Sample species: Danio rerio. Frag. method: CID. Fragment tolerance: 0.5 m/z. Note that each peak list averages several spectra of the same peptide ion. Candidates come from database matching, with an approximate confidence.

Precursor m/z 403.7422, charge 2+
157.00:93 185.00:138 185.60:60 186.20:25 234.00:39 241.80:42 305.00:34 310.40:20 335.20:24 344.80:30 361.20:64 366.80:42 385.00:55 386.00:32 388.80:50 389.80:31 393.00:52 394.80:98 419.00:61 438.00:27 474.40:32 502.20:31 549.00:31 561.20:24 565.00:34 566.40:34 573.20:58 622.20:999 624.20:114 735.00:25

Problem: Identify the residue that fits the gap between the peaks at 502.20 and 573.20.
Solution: The distance between the peaks is 71.00, which fits the residue mass of alanine (A), 71.04.

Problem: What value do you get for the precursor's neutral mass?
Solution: 805.470 Da, i.e. (m/z − 1.00728) × 2.

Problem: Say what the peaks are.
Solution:
* 234.00 = y2
* 305.00 = y3
* 622.20 = y6
* 185.00 = b2
* 502.20 = b5
* 573.20 = b6
* 157.00 = a2
* 394.80 = parent-H2O²⁺

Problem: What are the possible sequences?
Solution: ALGFIASK
Conf.: confident

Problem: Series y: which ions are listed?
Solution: y2, y3 and y6.

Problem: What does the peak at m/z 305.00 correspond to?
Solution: At m/z 305.00: y3, corresponding to the last 3 residues (ASK), charge 1+.

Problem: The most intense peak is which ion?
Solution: The peak at m/z 622.20 comes from y6, that is, the last 6 residues (GFIASK), charge 1+.

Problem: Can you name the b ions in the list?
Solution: b2, b5 and b6.